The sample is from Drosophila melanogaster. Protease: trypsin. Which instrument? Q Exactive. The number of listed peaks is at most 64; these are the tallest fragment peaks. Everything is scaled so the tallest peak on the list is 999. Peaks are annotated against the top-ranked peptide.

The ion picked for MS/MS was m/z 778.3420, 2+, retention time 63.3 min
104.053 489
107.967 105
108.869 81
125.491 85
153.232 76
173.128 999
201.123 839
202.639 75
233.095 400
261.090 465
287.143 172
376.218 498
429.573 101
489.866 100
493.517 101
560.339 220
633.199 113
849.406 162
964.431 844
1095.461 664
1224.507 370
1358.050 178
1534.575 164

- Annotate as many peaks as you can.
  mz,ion
104.053,imm. M
173.128,a2
201.123,b2
233.095,ME-CO internal
261.090,ME internal
376.218,y3
560.339,y5
849.406,y7
964.431,y8
1095.461,y9
1224.507,y10

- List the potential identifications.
  SLMEMDC[+57.0215]EALTQK
Estimated probability: 0.99

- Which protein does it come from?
  Dynein-1, subspecies f (Dhc98D, Q9VAV5), residues 3808 to 3820 (shared; other genes: 1).

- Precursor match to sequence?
  Theoretical m/z = 778.3437, thus error = -2.2 ppm.

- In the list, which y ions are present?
  y3, y5, y7, y8, y9 and y10.

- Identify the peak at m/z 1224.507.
  m/z 1224.507 is assigned as y10, that is, the last 10 residues (EMDCEALTQK), charge 1+.